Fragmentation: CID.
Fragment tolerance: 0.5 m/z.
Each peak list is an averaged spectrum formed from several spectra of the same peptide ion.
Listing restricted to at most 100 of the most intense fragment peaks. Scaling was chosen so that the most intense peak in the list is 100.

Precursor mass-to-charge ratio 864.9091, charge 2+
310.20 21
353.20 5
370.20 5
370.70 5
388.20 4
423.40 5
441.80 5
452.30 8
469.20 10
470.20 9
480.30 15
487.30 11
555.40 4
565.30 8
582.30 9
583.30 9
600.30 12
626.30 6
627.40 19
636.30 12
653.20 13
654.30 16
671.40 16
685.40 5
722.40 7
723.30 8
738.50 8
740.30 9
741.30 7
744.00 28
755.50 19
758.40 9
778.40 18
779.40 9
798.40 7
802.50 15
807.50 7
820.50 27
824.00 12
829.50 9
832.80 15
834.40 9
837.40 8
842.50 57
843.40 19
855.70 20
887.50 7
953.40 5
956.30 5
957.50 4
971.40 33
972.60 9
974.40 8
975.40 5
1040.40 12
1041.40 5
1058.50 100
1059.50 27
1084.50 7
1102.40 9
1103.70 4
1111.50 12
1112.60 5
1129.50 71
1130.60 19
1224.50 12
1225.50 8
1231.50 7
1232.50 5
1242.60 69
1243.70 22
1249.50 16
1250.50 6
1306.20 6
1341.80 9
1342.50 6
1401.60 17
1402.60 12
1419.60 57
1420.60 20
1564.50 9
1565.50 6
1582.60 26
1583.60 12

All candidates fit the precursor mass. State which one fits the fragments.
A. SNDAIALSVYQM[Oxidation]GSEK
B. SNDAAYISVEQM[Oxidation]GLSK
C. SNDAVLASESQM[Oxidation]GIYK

Choice C (SNDAVLASESQM[Oxidation]GIYK). Tally of matched b and y ions: 6 for A, 5 for B and 24 for C.

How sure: high
What each peak is: y2 +YK = 310.20; y3 +I = 423.40; y4 +G = 480.30; y5 +M[Oxidation] = 627.40; y6 +Q = 755.50; y7 +S = 842.50; y8 +E = 971.40; y9 +S = 1058.50; y10 +A = 1129.50; y10(2+) = 565.30; y11 +L = 1242.60; y12 +V = 1341.80; b4 = 388.20; b5 +V = 487.30; b6 +L = 600.30; b7 +A = 671.40; b8 +S = 758.40; b9 +E = 887.50; b10 +S = 974.40; b11 +Q = 1102.40; b12 +M[Oxidation] = 1249.50; b14 +GI = 1419.60; b15 +Y = 1582.60; y6-NH3 = 738.50; y8-H2O = 953.40; y9-H2O = 1040.40; y10-H2O = 1111.50; b4-H2O = 370.20; b5-H2O = 469.20; b6-H2O = 582.30; b7-H2O = 653.20; b7-NH3 = 654.30; b8-H2O = 740.30; b10-H2O = 956.30; b11-H2O = 1084.50; b12-H2O = 1231.50; b14-H2O = 1401.60; y7+i = 843.40; y8+i = 972.60; b10+i = 975.40; y9+i = 1059.50; y10+i = 1130.60; y11+i = 1243.70; b12+i = 1250.50; b14+i = 1420.60; b15+i = 1583.60